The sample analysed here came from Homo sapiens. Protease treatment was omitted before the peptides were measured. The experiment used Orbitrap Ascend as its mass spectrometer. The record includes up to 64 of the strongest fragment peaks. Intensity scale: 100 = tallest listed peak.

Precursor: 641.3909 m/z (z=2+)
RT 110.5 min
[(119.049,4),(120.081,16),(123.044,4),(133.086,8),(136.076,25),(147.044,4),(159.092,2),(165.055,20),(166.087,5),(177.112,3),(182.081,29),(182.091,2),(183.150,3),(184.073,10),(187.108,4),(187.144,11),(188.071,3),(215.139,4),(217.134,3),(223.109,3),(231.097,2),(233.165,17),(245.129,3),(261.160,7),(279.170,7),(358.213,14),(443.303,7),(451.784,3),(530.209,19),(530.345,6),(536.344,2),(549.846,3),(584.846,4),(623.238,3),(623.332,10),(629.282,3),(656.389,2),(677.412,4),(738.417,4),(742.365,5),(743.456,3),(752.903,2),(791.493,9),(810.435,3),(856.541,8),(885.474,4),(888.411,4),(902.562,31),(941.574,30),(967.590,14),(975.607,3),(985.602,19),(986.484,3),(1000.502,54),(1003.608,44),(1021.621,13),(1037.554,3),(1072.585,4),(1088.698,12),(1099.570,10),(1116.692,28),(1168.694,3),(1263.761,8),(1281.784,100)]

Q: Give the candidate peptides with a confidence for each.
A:
* IFIRFPKTLF (0.99)

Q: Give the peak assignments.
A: 120.08 immonium F; 166.09 y1; 233.17 a2; 261.16 b2; 279.17 y2; 451.78 b7^2; 530.35 b4; 549.85 b9-18^2; 584.85 y9^2; 677.41 b5; 902.56 b7; 975.61 a8; 985.60 b8-18; 1003.61 b8; 1021.62 y8; 1088.70 a9; 1116.69 b9; 1168.69 y9